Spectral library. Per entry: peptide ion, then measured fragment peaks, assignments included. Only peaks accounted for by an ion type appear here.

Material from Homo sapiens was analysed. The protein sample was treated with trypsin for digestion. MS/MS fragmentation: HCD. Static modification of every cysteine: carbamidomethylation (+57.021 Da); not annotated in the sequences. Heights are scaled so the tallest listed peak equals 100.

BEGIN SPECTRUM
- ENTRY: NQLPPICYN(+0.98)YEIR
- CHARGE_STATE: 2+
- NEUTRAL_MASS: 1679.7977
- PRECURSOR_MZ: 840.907
n	m/z	RelativeIntensity	label
1	133.044	11	C(cam) immonium
2	136.077	18	Y immonium
3	158.093	6	y1-NH3
4	175.119	30	y1
5	183.151	25	internal LP-CO
6	195.114	6	internal PP
7	211.146	9	internal LP
8	215.115	5	a2
9	226.082	47	b2-NH3
10	243.109	84	b2
11	271.179	9	y2-NH3
12	288.206	40	y2
13	293.116	9	internal YE
14	308.200	8	internal LPP
15	339.169	9	b3-NH3
16	356.193	14	b3
17	563.288	5	y4-NH3
18	580.309	100	y4
19	695.342	22	y5
20	746.317	13	internal PPICYN(+0.98)
21	858.411	8	y6
22	1018.428	26	y7
23	1131.524	9	y8
24	1228.578	7	y9
25	1229.581	9	y9 iso1
26	1325.617	19	y10
27	1326.625	20	y10 iso1
END SPECTRUM
Probability: 99%